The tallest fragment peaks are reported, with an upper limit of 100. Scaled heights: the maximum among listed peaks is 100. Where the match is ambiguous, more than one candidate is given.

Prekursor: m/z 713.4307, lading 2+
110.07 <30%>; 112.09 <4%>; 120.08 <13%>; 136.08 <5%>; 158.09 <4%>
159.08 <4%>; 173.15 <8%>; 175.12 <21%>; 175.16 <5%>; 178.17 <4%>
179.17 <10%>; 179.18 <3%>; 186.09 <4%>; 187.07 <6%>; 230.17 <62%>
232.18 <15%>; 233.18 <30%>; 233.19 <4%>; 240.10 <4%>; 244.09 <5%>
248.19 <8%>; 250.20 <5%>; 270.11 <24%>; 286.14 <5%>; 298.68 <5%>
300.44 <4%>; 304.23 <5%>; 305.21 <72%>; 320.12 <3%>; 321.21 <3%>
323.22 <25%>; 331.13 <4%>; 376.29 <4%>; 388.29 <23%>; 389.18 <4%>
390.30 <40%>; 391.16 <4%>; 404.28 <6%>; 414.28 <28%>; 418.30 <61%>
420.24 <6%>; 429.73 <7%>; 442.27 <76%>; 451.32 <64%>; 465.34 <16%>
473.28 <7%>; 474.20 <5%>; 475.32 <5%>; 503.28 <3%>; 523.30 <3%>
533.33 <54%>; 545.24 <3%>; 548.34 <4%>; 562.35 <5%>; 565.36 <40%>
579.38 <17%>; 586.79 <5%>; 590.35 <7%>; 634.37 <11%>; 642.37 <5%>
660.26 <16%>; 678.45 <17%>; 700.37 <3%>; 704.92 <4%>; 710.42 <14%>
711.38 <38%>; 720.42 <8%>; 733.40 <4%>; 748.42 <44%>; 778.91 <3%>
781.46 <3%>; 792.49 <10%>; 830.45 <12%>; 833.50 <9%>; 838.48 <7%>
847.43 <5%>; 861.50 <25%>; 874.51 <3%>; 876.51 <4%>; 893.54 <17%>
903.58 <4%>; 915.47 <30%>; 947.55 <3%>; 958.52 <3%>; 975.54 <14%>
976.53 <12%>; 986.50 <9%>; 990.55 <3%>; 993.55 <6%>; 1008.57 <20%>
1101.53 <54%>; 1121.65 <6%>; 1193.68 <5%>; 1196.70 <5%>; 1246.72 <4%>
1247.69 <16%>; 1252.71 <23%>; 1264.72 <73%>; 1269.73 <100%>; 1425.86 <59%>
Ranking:
1. (tmtpro)-IDTNLNK(tmtpro): 99%
Molecular formula: C50[13C]14H110N12[15N]4O19
Calculated mass: 1424.8484 Da
Intensity explained: 37%
From protein: Succinate dehydrogenase [ubiquinone] iron-sulfur subunit, mitochondrial (SDHB, P21912)
Neutral mass: 1424.847 Da
Stretches of unproven order: none
Fragment assignments: y1 at 451.32 | y2 at 565.36 | y3 at 678.45 | y4 at 792.49 | y5 at 893.54 | y6 at 1008.57 | b1 at 418.30 | b2 at 533.33 | b3 at 634.37 | b4 at 748.42 | b5 at 861.50 | b6 at 975.54 | y2-NH3 at 548.34 | y5-NH3 at 876.51 | y6-H2O at 990.55 | b6-NH3 at 958.52 | a1 at 390.30 | a4 at 720.42 | a5 at 833.50 | a6 at 947.55 | prec-NH3^2+ at 704.92 | prec at 1425.86 | int. DTN at 331.13 | cleaved tag at 305.21

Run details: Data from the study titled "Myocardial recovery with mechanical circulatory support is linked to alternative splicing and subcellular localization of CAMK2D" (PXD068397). The origin of the sample is Homo sapiens. enzyme=trypsin. Spectra from Q Exactive HF-X. Processing: isotope clusters collapsed and converted to charge 1; other peaks left as measured.